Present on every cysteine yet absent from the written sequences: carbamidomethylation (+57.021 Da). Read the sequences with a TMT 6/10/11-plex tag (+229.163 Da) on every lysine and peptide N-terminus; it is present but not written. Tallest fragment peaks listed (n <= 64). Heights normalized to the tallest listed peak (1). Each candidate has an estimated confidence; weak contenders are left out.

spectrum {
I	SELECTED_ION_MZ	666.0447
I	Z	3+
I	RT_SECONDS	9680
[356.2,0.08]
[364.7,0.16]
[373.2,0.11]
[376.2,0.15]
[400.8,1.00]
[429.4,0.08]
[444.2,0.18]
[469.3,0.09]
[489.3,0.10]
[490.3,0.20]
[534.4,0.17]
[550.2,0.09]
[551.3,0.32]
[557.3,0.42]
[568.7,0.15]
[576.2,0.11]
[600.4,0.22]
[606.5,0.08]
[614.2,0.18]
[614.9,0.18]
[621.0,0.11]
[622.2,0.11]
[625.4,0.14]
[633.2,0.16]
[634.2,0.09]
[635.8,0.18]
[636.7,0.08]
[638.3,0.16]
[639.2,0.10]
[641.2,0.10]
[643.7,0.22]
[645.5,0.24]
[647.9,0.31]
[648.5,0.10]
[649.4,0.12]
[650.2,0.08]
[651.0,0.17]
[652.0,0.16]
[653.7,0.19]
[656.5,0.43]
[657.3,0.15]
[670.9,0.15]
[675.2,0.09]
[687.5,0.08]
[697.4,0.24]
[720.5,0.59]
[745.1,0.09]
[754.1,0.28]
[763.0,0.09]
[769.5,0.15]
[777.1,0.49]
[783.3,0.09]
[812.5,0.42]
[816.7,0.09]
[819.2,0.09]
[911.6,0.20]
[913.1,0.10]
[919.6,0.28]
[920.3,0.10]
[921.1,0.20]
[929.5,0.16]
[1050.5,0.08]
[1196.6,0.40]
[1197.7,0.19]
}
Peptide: LERGDGPICLVLAPTR
Confidence: 99%
Calculated mass: 1995.1138 Da | Error: -0.8 ppm | Order taken from the database: L1-E2, R3-D5, P7-I8, P14-T15
Identified fragments: 373.2 y3; 444.2 y4; 557.3 y5; 769.5 y7; 929.5 y8; 1196.6 y11; 763.0 y14++; 400.8 b5++; 429.4 b6++; 534.4 b8++; 614.2 b9++; 670.9 b10++; 720.5 b11++; 777.1 b12++; 812.5 b13++; 911.6 b15++; 356.2 y3-NH3; 600.4 a3; 656.5 y6 or y12++; 1197.7 y11 iso1

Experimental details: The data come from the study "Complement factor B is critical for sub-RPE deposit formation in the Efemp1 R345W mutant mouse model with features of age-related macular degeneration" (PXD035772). The sample under study is from Mus musculus. Cleaved with trypsin. MS instrument: Orbitrap Fusion Lumos | fragmentation: CID. Fragment tolerance: 0.5 m/z.